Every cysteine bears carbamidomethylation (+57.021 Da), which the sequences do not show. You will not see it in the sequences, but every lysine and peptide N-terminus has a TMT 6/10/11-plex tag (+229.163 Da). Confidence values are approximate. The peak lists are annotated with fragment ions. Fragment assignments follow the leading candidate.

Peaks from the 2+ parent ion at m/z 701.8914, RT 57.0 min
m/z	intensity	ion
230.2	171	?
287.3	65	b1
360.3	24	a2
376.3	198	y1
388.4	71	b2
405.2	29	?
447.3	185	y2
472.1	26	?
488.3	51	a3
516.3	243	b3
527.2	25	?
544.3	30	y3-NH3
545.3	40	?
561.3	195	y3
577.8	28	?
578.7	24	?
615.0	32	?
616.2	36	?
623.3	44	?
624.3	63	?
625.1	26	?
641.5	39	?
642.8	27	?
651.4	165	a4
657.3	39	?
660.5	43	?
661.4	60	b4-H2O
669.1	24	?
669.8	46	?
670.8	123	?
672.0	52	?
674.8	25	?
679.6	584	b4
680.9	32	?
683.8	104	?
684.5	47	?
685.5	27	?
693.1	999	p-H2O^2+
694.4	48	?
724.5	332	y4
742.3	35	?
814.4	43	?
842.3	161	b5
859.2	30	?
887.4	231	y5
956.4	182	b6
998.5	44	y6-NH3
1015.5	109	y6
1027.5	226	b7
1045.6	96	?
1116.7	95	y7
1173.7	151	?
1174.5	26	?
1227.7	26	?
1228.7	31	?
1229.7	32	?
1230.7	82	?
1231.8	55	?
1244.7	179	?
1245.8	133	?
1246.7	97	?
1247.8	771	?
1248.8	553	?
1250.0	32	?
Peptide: GTQYYNAK
Certainty: 0.99
Mods: only the fixed ones | Chemical formula: C58[13C]8H101N13[15N]2O18 | Calculated monoisotopic mass: 1401.7658 Da | Intensity explained: 54% | Backbone bonds with an ion: 7 of 7 | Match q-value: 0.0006 | Source protein: DExH-box ATP-dependent RNA helicase DExH14 (PAPYR_865, A0ABQ8UVX9) | Position in protein: 843-850 | Order taken from the database: none

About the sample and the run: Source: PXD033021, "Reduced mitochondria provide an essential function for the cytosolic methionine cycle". Biological source: Paratrimastix pyriformis. Experimental condition: material: cells; tmt channels: differential centrifugation subcellular fractions (LOPIT). Proteolysis was carried out with trypsin. Instrument used: Orbitrap Fusion. Fragmentation used: CID. Expect fragment mass errors of up to 0.5 m/z.